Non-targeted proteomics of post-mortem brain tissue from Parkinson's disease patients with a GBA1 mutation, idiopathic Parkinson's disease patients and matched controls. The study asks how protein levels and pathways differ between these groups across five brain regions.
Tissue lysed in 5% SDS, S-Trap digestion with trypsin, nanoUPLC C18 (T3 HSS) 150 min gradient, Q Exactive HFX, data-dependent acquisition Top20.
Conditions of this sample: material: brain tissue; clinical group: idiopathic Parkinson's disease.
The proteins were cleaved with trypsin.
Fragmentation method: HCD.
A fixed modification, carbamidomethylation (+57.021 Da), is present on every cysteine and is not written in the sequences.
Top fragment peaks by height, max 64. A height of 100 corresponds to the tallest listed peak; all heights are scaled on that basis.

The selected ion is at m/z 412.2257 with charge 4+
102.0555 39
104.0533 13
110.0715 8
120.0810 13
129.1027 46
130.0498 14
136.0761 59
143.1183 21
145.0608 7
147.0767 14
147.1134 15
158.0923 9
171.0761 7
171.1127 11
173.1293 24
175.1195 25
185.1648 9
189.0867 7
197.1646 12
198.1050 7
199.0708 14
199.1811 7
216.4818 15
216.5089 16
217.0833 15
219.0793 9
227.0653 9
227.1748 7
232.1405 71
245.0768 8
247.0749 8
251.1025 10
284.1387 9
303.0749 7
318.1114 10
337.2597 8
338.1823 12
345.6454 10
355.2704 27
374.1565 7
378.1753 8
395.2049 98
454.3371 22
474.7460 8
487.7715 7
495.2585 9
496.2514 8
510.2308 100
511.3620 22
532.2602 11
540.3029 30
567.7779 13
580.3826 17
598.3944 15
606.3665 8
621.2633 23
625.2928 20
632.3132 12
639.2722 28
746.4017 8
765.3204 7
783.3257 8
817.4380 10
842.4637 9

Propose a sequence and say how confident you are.
LRLEAARPGDAGTYR (95%)

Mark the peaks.
175.12 y_1, 338.18 y_2, 496.25 y_4, 532.26 y_10++, 567.78 y_11++, 632.31 y_12++, 540.30 b_10++, 158.09 y_1-NH3, 102.06 E immonium, 136.08 Y immonium
Probable co-eluting peptide: KLLVGSEDYGR (3+, m/z 412.89): 232.14 y_2, 355.27 b_3, 395.20 y_3, 454.34 b_4, 510.23 y_4, 511.36 b_5, 598.39 b_6, 639.27 y_5, 783.33 y_7, 842.46 b_8